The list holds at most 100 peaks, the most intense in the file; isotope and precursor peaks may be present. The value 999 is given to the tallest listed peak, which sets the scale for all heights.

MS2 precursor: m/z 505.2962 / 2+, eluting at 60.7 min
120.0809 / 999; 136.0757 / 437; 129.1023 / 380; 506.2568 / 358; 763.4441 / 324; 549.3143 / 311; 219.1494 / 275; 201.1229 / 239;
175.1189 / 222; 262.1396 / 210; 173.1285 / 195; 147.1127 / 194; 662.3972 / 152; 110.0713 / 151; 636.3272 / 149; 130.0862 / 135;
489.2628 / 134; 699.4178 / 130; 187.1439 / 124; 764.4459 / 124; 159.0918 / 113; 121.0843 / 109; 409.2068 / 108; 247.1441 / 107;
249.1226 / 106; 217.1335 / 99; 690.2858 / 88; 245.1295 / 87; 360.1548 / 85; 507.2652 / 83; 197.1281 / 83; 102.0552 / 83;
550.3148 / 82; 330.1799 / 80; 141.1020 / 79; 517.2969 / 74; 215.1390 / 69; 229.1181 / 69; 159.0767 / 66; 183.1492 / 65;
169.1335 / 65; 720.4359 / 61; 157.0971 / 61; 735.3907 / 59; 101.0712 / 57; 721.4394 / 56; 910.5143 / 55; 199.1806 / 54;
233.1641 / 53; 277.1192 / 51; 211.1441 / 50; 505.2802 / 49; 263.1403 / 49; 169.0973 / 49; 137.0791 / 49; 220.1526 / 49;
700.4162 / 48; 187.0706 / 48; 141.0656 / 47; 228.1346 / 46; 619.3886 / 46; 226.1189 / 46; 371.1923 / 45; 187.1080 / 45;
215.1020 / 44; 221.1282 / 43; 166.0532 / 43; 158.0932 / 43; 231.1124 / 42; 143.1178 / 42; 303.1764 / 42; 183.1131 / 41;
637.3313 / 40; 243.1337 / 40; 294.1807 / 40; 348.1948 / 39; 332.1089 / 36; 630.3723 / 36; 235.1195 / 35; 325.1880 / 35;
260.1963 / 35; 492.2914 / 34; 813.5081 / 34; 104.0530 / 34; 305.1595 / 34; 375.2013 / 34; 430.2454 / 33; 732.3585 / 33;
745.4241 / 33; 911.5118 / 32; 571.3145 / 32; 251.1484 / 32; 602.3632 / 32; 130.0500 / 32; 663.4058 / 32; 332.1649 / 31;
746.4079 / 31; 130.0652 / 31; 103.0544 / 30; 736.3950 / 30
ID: VFTIGAVFR
Match probability: 99%
Modifications: none | Molecular formula: C49H76N12O11 | Calculated monoisotopic mass: 1008.5757 Da | Share of listed intensity explained: 33% | Backbone bonds with an ion: 6 of 8 | Precursor neutral mass: 1008.578 Da | Stretches of unproven order: A6-F8
Annotation:
m/z 120.08: imm F
m/z 763.44: y7
m/z 549.31: y5
m/z 219.15: a2
m/z 175.12: y1
m/z 662.40: y6
m/z 764.45: y7 M+1
m/z 121.08: imm F M+1
m/z 247.14: b2
m/z 550.31: y5 M+1
m/z 330.18: b3-H2O
m/z 910.51: y8
m/z 220.15: a2 M+1
m/z 228.13: GAV internal
m/z 158.09: y1-NH3
m/z 348.19: b3
m/z 492.29: y4
m/z 305.16: y2-NH3
m/z 375.20: GAVF internal
m/z 911.51: y8 M+1
m/z 663.41: y6 M+1

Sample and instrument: Experimental condition: organism: Halichondria panicea; material: dissociated sponge cells. The digest was prepared with trypsin. Fragmentation by HCD; spectra measured on Q Exactive Plus.